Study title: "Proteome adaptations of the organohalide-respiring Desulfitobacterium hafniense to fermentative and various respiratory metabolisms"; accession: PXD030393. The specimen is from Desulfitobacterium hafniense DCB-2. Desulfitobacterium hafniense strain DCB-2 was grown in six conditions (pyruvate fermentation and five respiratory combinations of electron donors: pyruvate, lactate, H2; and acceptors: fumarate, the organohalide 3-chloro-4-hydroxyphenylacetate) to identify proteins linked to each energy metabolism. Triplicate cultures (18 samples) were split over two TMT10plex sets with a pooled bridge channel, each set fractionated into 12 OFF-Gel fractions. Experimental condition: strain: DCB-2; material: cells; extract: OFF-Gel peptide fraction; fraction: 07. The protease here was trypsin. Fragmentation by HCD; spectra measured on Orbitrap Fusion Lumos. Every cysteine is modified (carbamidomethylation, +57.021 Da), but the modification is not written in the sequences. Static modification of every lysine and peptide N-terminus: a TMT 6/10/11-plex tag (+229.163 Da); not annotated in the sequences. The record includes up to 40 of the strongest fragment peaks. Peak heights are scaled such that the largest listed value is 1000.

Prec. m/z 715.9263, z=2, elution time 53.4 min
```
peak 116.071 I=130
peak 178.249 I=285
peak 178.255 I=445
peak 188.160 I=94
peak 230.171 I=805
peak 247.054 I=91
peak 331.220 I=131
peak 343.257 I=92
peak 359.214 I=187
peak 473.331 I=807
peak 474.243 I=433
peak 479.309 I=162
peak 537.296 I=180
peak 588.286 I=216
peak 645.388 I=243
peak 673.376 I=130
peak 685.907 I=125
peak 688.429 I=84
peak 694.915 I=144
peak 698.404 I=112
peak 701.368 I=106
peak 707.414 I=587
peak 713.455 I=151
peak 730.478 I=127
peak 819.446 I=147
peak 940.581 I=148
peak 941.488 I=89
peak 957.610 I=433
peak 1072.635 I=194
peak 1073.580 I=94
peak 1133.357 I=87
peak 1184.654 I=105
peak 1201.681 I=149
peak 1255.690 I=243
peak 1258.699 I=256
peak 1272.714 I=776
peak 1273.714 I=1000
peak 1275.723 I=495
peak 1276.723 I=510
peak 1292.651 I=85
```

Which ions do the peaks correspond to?
473.33: y2; 730.48: y4; 957.61: y6; 479.31: y6++; 1072.64: y7; 359.21: b1; 474.24: b2; 588.29: b3; 701.37: b4; 713.46: y4-NH3; 940.58: y6-NH3; 941.49: b6-NH3; 331.22: a1; 673.38: a4; 707.41: parent-NH3++; 230.17: tag ion

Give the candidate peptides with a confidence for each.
{"EDNITRPK": "99%"}

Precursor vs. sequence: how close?
+6.0 ppm, based on a calculated m/z of 715.9220.

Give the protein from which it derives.
NMT1/THI5 like domain protein (Dhaf_0878, B8FX55), residues 134 to 141.

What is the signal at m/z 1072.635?
It is y7 at m/z 1072.635: the last 7 residues (DNITRPK), charge 1+.